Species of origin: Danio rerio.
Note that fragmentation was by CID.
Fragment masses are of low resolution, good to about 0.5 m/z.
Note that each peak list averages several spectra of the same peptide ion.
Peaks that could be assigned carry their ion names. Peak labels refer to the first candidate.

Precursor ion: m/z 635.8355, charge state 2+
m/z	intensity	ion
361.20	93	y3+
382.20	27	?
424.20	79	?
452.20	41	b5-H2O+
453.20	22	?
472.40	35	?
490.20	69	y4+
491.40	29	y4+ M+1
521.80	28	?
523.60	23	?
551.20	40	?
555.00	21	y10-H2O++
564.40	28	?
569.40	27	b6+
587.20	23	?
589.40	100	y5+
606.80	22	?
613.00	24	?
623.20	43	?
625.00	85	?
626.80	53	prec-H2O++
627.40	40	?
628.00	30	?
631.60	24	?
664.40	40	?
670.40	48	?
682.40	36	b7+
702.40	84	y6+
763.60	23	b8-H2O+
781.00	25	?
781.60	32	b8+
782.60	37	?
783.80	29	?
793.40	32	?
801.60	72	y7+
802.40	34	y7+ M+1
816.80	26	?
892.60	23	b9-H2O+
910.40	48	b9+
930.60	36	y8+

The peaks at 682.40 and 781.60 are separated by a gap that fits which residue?
The separation is 99.20, consistent with valine (V) at residue mass 99.07.

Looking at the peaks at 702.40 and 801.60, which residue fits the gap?
Observed difference: 99.20. Matching residue: valine (V). Residue mass: 99.07.

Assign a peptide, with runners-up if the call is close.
{"SGPVEVLVEGER": "very high"}

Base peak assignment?
That's y5+ at m/z 589.40, in other words the last 5 residues (VEGER), charge 1+.

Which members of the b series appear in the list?
b6, b7, b8 and b9.

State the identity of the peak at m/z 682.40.
The peak at m/z 682.40 is assigned to b7+, which represents the first 7 residues (SGPVEVL), charge 1+.